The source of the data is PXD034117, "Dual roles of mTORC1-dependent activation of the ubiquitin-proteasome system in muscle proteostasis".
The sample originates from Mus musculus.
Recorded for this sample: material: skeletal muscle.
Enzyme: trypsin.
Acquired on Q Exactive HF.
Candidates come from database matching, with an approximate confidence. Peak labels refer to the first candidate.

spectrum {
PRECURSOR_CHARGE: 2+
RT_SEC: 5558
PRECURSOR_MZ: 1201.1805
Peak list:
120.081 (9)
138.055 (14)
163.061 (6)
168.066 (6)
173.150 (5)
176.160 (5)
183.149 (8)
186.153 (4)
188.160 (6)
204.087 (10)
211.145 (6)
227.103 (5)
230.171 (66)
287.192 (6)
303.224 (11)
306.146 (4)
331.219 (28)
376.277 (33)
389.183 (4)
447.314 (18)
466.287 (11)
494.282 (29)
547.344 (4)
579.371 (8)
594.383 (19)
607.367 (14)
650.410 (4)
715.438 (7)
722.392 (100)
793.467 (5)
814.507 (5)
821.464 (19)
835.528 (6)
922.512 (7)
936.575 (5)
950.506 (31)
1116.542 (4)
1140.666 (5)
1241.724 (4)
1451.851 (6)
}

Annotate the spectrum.
722.392: b4 | 230.171: intact tag | 376.277: y1 | 950.506: b6 | 494.282: b2 | 331.219: b1 | 821.464: b5 | 594.383: y3 | 447.314: y2 | 607.367: b3 | 303.224: a1 | 466.287: a2 | 120.081: imm F | 579.371: a3 | 183.149: internal PI-CO | 922.512: a6 | 835.528: y5 | 1451.851: y11 | 211.145: internal PI | 227.103: internal EP | 793.467: a5 | 936.575: y6 | 1140.666: y8 | 1241.724: y9 | 306.146: internal TGF

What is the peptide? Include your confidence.
[TMT6plex]-TYLDVEPITGFTLQFAK[TMT6plex]
Assignment confidence: near certain, 99%
Runners-up: n/a

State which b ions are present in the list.
b1, b2, b3, b4, b5 and b6.

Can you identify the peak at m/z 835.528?
Peak at m/z 835.528, assigned y5: the last 5 residues (LQFAK), charge 1+.

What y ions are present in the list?
y1, y2, y3, y5, y6, y8, y9 and y11.

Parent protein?
Platelet glycoprotein 4 (Cd36, Q08857), residues 369 to 385.